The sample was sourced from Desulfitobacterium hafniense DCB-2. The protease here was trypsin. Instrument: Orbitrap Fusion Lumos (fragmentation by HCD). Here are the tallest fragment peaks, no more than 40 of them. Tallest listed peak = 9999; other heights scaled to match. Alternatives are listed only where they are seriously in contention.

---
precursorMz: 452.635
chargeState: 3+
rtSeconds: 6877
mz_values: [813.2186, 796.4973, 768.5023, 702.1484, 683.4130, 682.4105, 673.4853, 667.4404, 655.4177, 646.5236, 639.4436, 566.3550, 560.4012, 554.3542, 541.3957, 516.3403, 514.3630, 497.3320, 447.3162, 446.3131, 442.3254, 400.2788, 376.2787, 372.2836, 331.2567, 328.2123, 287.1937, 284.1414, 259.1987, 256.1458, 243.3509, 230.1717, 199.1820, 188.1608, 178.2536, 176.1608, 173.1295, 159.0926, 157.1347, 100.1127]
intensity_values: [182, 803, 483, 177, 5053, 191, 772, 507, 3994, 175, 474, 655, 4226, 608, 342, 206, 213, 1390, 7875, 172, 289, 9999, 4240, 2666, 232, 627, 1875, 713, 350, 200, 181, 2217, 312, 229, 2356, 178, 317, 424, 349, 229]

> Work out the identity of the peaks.
ion	m/z
y1 +K(tmt)	376.2787
y2 +A	447.3162
y3 +L	560.4012
y4 +L	673.4853
b1 +(tmt)-G	287.1937
b2 +L	400.2788
b3 +P	497.3320
b4 +W	683.4130
b5 +L	796.4973
a1	259.1987
a2	372.2836
a4	655.4177
a5	768.5023
internal PW-CO	256.1458
internal PW	284.1414
imm W	159.0926
whole tag	230.1717

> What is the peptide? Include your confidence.
- (tmt)-GLPWLLAK(tmt) - almost certain, 99%

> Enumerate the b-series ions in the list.
b1, b2, b3, b4 and b5.

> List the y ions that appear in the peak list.
y1, y2, y3 and y4.

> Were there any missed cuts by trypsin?
None present.

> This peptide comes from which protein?
Fumarylacetoacetate (FAA) hydrolase (Dhaf_1979, B8FRA4), residues 100 to 107.